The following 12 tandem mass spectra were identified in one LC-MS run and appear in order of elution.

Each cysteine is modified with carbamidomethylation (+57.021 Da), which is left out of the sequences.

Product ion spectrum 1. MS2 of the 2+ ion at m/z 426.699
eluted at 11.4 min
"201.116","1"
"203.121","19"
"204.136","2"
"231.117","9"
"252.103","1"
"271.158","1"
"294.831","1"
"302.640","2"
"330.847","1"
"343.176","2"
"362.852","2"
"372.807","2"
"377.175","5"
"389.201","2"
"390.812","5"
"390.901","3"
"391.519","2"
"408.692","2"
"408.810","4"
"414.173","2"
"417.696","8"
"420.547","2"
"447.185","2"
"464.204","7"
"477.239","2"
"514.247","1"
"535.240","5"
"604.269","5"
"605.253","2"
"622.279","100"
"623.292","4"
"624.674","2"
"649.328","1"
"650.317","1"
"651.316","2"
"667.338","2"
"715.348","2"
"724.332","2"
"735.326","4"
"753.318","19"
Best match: VMSASSDR (0.99)
Chemical formula: C32H57N11O14S
Theoretical neutral mass: 851.3807 Da
Intensity explained: 76%
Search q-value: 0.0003
Neutral mass: 851.383 Da
Stretches of unproven order: S6-R8
Peak identities:
203.121 → a2
231.117 → b2
302.640 → y6-H2O(2+)
377.175 → y3
417.696 → p-H2O(2+)
447.185 → y4-NH3
464.204 → y4
535.240 → y5
604.269 → y6-H2O
605.253 → y6-NH3
622.279 → y6
753.318 → y7

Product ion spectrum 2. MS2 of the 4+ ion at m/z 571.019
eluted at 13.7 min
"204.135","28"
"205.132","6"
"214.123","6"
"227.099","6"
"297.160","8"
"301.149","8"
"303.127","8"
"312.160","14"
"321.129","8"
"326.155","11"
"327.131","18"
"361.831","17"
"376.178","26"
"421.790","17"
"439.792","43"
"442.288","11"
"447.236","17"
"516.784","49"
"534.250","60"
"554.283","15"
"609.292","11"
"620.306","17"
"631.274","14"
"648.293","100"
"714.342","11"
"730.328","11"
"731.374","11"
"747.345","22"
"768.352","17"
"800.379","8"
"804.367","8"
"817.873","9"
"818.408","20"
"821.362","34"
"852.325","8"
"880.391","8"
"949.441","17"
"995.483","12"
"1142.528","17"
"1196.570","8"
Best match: NSHNRPDKPDNSTAVNSAGDGK (0.90)
Chemical formula: C90H145N33O37
Theoretical neutral mass: 2280.0479 Da
Intensity explained: 49%
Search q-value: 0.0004
Neutral mass: 2280.047 Da
Stretches of unproven order: N1-N4, P6-D7, K8-T13, A14-V15, S17-A18, G19-D20, G21-K22
Peak identities:
204.135 → y2
227.099 → b4(2+)
301.149 → y3-H2O
303.127 → int. NST
321.129 → b3-H2O
327.131 → int. PDN
376.178 → y4
534.250 → y6
609.292 → b5
631.274 → y7-NH3
648.293 → y7
730.328 → y8-NH3
800.379 → y9-H2O
818.408 → y9
821.362 → b7

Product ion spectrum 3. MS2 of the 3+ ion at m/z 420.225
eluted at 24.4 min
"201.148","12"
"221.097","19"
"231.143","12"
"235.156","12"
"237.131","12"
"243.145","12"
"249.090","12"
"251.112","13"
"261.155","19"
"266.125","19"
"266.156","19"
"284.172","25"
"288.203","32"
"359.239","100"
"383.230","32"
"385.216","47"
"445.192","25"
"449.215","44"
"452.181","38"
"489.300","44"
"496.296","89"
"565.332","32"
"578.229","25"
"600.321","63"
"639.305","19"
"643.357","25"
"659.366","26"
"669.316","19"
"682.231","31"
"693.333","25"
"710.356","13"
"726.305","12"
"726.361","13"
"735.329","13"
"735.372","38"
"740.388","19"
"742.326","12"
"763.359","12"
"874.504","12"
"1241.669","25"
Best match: RIDSQYHALR (0.98)
Chemical formula: C54H87N19O16
Theoretical neutral mass: 1257.6578 Da
Intensity explained: 38%
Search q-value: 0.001
Species: Oncorhynchus mykiss
Neutral mass: 1257.653 Da
Stretches of unproven order: R1-D3, S4-Q5, L9-R10
Peak identities:
288.203 → y2
359.239 → y3
385.216 → b3
496.296 → y4
600.321 → b5
659.366 → y5
735.372 → a6
763.359 → b6

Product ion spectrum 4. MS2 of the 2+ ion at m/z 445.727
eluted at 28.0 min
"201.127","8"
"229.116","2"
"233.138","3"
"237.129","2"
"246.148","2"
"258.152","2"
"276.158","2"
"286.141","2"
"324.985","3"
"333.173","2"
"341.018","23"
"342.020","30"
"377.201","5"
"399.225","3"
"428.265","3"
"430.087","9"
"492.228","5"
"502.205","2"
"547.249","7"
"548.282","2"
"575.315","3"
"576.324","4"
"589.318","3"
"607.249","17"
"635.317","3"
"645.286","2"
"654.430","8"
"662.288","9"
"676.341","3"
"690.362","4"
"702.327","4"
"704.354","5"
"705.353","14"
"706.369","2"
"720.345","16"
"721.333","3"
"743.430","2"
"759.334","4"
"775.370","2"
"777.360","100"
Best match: IGLDDTEK (0.99)
Chemical formula: C37H63N9O16
Theoretical neutral mass: 889.4393 Da
Intensity explained: 49%
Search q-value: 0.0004
Neutral mass: 889.439 Da
Stretches of unproven order: E7-K8
Peak identities:
229.116 → int. LD
276.158 → y2
286.141 → int. GLD
377.201 → y3
399.225 → b4
492.228 → y4
607.249 → y5
702.327 → y6-H2O
720.345 → y6
777.360 → y7

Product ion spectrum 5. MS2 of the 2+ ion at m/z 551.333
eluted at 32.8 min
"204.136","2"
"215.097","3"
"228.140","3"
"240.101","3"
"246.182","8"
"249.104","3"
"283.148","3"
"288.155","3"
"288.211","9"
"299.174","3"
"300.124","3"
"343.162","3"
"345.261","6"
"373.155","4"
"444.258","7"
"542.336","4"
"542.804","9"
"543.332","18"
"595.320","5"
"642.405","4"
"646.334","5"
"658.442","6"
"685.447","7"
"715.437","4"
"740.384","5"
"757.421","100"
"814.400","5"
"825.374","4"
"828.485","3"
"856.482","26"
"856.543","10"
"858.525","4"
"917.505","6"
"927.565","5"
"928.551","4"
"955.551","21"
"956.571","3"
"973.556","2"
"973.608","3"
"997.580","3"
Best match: RTSVVVDVVK (0.99)
Chemical formula: C48H88N14O15
Theoretical neutral mass: 1100.6554 Da
Intensity explained: 63%
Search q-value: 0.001
Neutral mass: 1100.651 Da
Stretches of unproven order: R1-V4
Peak identities:
246.182 → y2
288.155 → int. TSV
444.258 → b4
542.336 → p-H2O(2+)
543.332 → b5
642.405 → b6
740.384 → b7-NH3
757.421 → b7
856.482 → b8
927.565 → y9-H2O
928.551 → y9-NH3
955.551 → b9

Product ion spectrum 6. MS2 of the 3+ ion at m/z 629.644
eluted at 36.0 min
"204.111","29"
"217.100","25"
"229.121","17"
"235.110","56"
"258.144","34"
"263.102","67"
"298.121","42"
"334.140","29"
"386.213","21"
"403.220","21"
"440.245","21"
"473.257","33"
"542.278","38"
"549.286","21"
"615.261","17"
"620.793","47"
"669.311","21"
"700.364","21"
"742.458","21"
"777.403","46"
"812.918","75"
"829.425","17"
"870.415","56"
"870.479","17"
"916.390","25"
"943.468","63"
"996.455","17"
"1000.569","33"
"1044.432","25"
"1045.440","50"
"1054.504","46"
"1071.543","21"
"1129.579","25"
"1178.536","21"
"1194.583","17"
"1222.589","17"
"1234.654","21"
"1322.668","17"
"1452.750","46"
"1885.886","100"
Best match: FDATSMHARPDLAAQQK (0.90)
Chemical formula: C80H127N25O26S
Theoretical neutral mass: 1885.9105 Da
Intensity explained: 39%
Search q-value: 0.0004
Neutral mass: 1885.910 Da
Stretches of unproven order: S5-M6, H7-R9, P10-D11, L12-K17
Peak identities:
229.121 → y4-NH3(2+)
235.110 → a2
258.144 → y2-NH3
263.102 → b2
334.140 → b3
542.278 → y15(3+)
615.261 → b11(2+)
777.403 → y14(2+)
812.918 → y15(2+)
870.415 → y16(2+)
870.479 → y8
1234.654 → y11
1452.750 → y13

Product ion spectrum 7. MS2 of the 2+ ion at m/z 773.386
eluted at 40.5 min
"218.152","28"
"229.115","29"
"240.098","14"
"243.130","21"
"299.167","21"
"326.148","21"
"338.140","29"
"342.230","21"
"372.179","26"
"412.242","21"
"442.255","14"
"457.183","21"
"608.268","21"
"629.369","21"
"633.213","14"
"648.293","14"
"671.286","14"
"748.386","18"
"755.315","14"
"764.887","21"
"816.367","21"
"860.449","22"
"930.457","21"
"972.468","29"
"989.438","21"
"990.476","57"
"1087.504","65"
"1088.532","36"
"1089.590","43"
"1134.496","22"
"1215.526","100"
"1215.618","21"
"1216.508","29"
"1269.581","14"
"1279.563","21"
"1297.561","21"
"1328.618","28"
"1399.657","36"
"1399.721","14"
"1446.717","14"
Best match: DNGIRPSSMEQLAK (0.90)
Chemical formula: C63H108N20O23S
Theoretical neutral mass: 1544.7617 Da
Intensity explained: 38%
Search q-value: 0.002
Neutral mass: 1544.757 Da
Stretches of unproven order: D1-R5, P6-E10
Peak identities:
218.152 → y2
442.255 → y4-NH3
608.268 → b11(2+)
764.887 → p-NH3(2+)
972.468 → y9-H2O
990.476 → y9
1087.504 → b10
1215.526 → b11
1328.618 → b12
1399.657 → b13

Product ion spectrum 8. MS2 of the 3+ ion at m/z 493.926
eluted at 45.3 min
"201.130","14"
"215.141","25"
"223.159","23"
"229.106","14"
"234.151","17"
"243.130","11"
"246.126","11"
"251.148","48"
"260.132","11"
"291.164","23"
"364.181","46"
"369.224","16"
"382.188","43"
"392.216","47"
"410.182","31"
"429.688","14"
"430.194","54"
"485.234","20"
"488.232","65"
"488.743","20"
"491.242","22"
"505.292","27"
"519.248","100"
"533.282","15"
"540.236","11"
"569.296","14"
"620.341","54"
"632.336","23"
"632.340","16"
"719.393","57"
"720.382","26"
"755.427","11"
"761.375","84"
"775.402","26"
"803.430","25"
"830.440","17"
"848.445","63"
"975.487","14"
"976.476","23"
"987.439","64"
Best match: HLMHLEVDITGSK (0.99)
Chemical formula: C64H106N18O20S
Theoretical neutral mass: 1478.7551 Da
Intensity explained: 57%
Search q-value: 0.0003
Neutral mass: 1478.756 Da
Stretches of unproven order: H1-L2, V7-D8, G11-K13
Peak identities:
215.141 → int. IT
223.159 → a2
251.148 → b2
260.132 → b4(2+)
291.164 → y3
364.181 → b3-H2O
382.188 → b3
392.216 → y4
488.232 → b8(2+)
505.292 → y5
519.248 → b4
632.336 → b5
719.393 → y7
761.375 → b6
830.440 → y8-H2O
848.445 → y8
975.487 → b8

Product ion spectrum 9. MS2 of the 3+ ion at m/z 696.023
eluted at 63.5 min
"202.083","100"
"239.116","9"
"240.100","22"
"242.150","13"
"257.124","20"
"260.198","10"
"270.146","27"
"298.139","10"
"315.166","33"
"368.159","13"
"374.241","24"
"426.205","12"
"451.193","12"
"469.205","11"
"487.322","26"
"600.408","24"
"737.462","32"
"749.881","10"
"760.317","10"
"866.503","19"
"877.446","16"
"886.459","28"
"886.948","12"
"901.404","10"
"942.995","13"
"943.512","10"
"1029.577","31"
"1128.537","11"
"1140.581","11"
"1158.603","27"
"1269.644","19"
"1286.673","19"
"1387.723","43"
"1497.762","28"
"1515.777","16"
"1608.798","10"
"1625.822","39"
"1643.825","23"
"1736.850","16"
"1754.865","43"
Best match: SNIQQQTQEYEHLLNIK (0.99)
Chemical formula: C90H144N26O31
Theoretical neutral mass: 2085.0491 Da
Intensity explained: 79%
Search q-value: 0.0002
Neutral mass: 2085.047 Da
Stretches of unproven order: S1-N2, I16-K17
Peak identities:
202.083 → b2
242.150 → int. IQ
257.124 → int. QQ
260.198 → y2
298.139 → b3-NH3
315.166 → b3
374.241 → y3
426.205 → b4-NH3
487.322 → y4
600.408 → y5
737.462 → y6
749.881 → y12-NH3(2+)
866.503 → y7
877.446 → y14-H2O(2+)
886.459 → y14(2+)
942.995 → y15(2+)
1029.577 → y8
1158.603 → y9
1269.644 → y10-NH3
1286.673 → y10
1387.723 → y11
1497.762 → y12-H2O
1515.777 → y12
1625.822 → y13-H2O
1643.825 → y13
1754.865 → y14-NH3

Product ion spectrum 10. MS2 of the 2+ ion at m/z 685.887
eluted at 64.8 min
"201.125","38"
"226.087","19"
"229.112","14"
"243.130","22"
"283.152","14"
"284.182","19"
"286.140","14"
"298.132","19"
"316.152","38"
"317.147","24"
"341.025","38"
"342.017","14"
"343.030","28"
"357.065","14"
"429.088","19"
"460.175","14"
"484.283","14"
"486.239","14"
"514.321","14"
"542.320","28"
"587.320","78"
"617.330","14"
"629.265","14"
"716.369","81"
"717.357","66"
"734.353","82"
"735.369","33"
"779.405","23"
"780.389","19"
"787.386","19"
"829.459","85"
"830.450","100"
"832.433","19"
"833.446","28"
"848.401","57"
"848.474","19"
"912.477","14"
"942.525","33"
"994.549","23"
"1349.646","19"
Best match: LSDLLLEGANLGR (0.99)
Chemical formula: C59H103N17O20
Theoretical neutral mass: 1369.7565 Da
Intensity explained: 32%
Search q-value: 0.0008
Species: Oncorhynchus mykiss
Neutral mass: 1369.759 Da
Stretches of unproven order: L1-S2, G8-R13
Peak identities:
201.125 → b2
316.152 → b3
514.321 → a5
542.320 → b5
587.320 → y6
716.369 → y7
829.459 → y8
942.525 → y9

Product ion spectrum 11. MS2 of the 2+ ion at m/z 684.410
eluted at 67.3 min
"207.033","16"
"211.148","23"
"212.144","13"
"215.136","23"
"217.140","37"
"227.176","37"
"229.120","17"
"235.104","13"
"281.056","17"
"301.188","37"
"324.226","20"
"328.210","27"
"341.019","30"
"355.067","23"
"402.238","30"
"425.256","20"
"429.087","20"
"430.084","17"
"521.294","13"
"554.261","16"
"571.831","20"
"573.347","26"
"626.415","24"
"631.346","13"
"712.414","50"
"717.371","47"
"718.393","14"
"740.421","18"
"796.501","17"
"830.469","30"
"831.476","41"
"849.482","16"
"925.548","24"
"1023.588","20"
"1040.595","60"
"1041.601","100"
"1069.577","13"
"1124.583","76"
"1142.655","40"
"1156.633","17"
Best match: ILTPLISLDTPGK (0.99)
Chemical formula: C63H110N14O19
Theoretical neutral mass: 1366.8072 Da
Intensity explained: 25%
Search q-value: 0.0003
Species: Oncorhynchus mykiss
Neutral mass: 1366.805 Da
Stretches of unproven order: P4-L5, S7-D9, P11-K13
Peak identities:
227.176 → b2
301.188 → y3
402.238 → y4
717.371 → y7
830.469 → y8
925.548 → y9-H2O
1023.588 → y10-NH3
1040.595 → y10

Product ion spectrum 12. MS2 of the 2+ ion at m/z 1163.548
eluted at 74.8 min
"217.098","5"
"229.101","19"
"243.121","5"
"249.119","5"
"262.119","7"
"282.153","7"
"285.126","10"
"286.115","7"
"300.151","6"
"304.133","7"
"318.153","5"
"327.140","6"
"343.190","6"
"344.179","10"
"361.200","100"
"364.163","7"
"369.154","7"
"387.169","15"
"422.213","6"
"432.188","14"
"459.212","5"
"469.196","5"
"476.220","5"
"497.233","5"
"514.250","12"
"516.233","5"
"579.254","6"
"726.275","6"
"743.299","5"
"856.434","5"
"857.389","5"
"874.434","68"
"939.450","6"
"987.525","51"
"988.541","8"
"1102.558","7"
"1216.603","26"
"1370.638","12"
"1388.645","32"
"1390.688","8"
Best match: GGSTFFPMLGDNDLPTTVDWR (0.90)
Chemical formula: C104H152N26O33S
Theoretical neutral mass: 2325.0736 Da
Intensity explained: 67%
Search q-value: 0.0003
Neutral mass: 2325.081 Da
Stretches of unproven order: G1-L9, G10-D11, P15-V18, W20-R21
Peak identities:
229.101 → int. PM
343.190 → y2-H2O
361.200 → y2
432.188 → b5-H2O
476.220 → y3
514.250 → int. PTTVD
579.254 → b6-H2O
856.434 → y7-H2O
874.434 → y7
987.525 → y8
1102.558 → y9
1216.603 → y10
1370.638 → y12-H2O
1388.645 → y12

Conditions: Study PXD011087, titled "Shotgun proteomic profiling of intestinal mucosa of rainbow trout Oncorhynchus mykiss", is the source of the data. organism=Oncorhynchus mykiss. Recorded for this sample: material: posterior intestinal mucosa; treatment: Yersinia ruckeri biotype 2 (A7959-11) bath exposure; time: 3 days post exposure; extract: FASP tryptic digest. The protease used was trypsin. The instrument was TripleTOF 5600.